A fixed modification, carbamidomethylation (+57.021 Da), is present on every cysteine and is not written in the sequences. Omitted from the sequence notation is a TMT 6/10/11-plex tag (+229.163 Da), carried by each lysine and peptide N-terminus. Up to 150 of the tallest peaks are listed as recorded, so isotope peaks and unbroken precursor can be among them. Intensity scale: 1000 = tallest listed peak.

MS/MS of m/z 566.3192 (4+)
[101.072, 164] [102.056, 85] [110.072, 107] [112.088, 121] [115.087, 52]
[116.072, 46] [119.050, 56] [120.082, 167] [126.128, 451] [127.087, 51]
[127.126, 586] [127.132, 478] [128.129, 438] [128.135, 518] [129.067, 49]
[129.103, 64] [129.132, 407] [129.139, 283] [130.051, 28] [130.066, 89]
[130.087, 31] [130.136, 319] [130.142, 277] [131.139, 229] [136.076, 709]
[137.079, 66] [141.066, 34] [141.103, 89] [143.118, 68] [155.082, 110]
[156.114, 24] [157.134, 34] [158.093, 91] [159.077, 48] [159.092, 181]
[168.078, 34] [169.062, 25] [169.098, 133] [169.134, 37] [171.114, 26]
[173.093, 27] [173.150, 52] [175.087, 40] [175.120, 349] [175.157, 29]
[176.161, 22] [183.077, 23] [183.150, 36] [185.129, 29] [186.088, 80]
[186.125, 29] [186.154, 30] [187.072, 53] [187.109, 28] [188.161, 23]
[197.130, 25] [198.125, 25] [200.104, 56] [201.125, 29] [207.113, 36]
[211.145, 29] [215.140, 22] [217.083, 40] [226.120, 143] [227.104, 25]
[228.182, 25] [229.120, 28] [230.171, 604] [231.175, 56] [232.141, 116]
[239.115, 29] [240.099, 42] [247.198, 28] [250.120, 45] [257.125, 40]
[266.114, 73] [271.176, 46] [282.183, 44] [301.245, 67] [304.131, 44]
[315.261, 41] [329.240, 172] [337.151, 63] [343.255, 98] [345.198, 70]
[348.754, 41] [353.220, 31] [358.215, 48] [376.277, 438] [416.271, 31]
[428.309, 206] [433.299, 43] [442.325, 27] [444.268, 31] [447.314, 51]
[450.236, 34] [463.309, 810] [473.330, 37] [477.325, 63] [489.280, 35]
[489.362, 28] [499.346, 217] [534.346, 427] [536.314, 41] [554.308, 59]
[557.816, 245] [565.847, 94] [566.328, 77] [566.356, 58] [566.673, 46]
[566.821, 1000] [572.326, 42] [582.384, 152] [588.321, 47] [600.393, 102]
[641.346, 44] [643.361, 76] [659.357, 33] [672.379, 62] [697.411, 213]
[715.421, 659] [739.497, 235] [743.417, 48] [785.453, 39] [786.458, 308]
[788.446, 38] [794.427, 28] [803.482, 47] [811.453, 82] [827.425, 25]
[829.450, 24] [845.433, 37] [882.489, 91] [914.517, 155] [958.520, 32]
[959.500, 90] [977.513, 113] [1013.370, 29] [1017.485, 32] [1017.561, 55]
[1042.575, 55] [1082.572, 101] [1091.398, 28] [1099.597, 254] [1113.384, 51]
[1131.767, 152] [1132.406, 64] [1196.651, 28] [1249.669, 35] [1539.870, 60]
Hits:
- VVATDAQQGPALANYASK (confidence 99%)
PTMs: only the fixed ones
Calculated monoisotopic mass: 2261.2421 Da
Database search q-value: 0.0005
Source protein: ABC-type transporter, periplasmic component: HAAT family (livK2, Q0K7B6)
Protein positions: 167-184
Organism: Cupriavidus necator
Precursor neutral mass: 2261.248 Da
Fragment matches: 376.277 = y1 +K, 463.309 = y2 +S, 534.346 = y3 +A, 697.411 = y4 +Y, 811.453 = y5 +N, 882.489 = y6 +A, 329.240 = b1 +V, 428.309 = b2 +V, 499.346 = b3 +A, 600.393 = b4 +T, 715.421 = b5 +D, 786.458 = b6 +A, 914.517 = b7 +Q, 1042.575 = b8 +Q, 1099.597 = b9 +G, 1196.651 = b10 +P, 794.427 = y5-NH3, 582.384 = b4-H2O, 1082.572 = b9-NH3, 1249.669 = b11-H2O, 301.245 = a1, 127.087 = int. GP-CO, 141.066 = int. AS-H2O, 141.103 = int. PA-CO, 143.118 = int. VA-CO, 155.082 = int. GP, 157.134 = int. AL-CO, 158.093 = int. QG-CO, 159.077 = int. AS, 169.098 = int. PA, 171.114 = int. VA, 173.093 = int. AT, 185.129 = int. AL, 186.088 = int. QG, 187.072 = int. DA, 200.104 = int. AQ, 217.083 = int. TD, 226.120 = int. GPA, 257.125 = int. QQ, 282.183 = int. PAL, 353.220 = int. PALA, 101.072 = Q immonium, 136.076 = Y immonium, 230.171 = tag ion, 126.128 = tag reporter, 127.126 = tag reporter, 127.132 = tag reporter, 128.129 = tag reporter, 128.135 = tag reporter, 129.132 = tag reporter, 129.139 = tag reporter, 130.136 = tag reporter, 130.142 = tag reporter, 131.139 = tag reporter, 137.079 = Y immonium isotope, 231.175 = tag ion isotope

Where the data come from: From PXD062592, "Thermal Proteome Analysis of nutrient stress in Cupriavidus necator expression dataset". The origin of the sample is Cupriavidus necator H16. Conditions of this sample: strain: H16; material: cells. Enzyme used for proteolysis: trypsin. Data were collected on Q Exactive. The software merged each recognised isotope cluster into one peak at charge 1.